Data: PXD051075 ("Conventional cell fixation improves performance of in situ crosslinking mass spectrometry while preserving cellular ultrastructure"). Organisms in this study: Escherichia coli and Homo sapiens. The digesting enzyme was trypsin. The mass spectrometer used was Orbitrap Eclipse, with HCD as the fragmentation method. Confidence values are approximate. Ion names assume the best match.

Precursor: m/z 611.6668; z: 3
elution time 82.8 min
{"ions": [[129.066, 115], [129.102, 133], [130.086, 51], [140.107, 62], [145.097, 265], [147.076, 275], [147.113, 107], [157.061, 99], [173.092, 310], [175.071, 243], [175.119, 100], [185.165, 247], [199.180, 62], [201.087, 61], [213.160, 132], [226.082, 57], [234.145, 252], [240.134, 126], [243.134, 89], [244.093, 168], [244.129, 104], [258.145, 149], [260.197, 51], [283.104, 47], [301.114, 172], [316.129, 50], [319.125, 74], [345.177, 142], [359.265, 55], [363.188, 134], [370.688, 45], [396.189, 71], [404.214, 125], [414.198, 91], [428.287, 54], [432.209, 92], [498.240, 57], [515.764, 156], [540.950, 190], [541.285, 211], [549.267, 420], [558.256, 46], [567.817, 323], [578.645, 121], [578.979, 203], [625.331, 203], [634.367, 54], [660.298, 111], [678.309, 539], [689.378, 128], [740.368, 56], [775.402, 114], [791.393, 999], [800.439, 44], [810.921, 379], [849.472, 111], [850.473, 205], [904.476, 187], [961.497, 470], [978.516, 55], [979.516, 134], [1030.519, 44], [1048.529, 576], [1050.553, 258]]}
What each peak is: 175.119 y1 +R, 567.817 y9++, 625.331 y10++ +N(deam), 689.378 y11++ +K, 775.402 y13++ +GD, 810.921 y14++ +A, 540.950 y14+++, 578.645 y15+++ +L, 213.160 b2 +VL, 185.165 a2, 541.285 y14+++ isotope, 578.979 y15+++ isotope
ID: VLAGDKN(deam)FITAEELRR [0.90]
Formula: C80H133N23O26
Monoisotopic mass: 1831.9792 Da
Mass error: -0.3 ppm
Bonds covered: 7 of 15
Protein match: Alpha-actinin-4 (ACTN4, O43707)
Position in protein: 854-869
Neutral mass: 1831.979 Da